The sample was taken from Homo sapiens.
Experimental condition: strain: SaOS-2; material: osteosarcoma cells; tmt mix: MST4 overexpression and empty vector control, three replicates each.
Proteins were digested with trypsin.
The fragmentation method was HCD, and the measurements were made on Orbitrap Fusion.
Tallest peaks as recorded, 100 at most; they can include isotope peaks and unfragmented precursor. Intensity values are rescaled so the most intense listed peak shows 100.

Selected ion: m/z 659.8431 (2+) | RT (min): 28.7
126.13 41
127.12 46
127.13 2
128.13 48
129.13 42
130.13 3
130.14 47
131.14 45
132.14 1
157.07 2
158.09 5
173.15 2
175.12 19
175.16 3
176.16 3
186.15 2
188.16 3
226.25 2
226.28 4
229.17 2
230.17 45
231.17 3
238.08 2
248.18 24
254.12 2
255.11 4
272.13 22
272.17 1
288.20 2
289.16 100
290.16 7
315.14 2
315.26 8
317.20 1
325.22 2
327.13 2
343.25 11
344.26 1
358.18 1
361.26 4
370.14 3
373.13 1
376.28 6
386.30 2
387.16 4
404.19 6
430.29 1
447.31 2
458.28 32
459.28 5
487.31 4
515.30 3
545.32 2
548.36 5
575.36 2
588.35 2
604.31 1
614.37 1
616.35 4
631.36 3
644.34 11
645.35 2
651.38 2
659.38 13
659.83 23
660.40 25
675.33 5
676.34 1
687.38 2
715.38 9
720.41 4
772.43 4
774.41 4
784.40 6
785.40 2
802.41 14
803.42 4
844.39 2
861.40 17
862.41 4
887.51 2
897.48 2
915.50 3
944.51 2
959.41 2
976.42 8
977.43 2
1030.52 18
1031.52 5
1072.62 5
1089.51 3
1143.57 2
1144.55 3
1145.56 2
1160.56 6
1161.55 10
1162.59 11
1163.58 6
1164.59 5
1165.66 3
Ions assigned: 126.13 reporter; 127.12 reporter; 127.13 reporter; 128.13 reporter; 129.13 reporter; 130.13 reporter; 130.14 reporter; 131.14 reporter; 132.14 reporter 13C; 158.09 y1-NH3; 175.12 y1; 230.17 intact tag; 231.17 intact tag 13C; 272.13 y2-NH3; 289.16 y2; 290.16 y2 13C; 315.26 a1; 343.25 b1; 344.26 b1 13C; 373.13 internal DGEA; 387.16 y3-NH3; 404.19 y3; 430.29 a2; 458.28 b2; 459.28 b2 13C; 487.31 a3; 515.30 b3; 604.31 y5; 616.35 a4; 644.34 b4; 645.35 b4 13C; 687.38 a5; 715.38 b5; 784.40 b6-H2O; 785.40 b6-H2O 13C; 802.41 b6; 803.42 b6 13C; 861.40 y8; 862.41 y8 13C; 887.51 a7; 897.48 b7-H2O; 915.50 b7; 959.41 y9-NH3; 976.42 y9; 977.43 y9 13C; 1030.52 b8; 1031.52 b8 13C
Best candidate: [TMT6plex]-LDGEASIN[Deamidated]NR
How sure: 0.99
Mods: a TMT 6/10/11-plex tag on the N-terminus and deamidation on N8; Chemical formula: C51[13C]4H92N15[15N]O21; Error: -0.8 ppm; Bond coverage: 9 of 9; Protein: Activator of 90 kDa heat shock protein ATPase homolog 1 (AHSA1, O95433)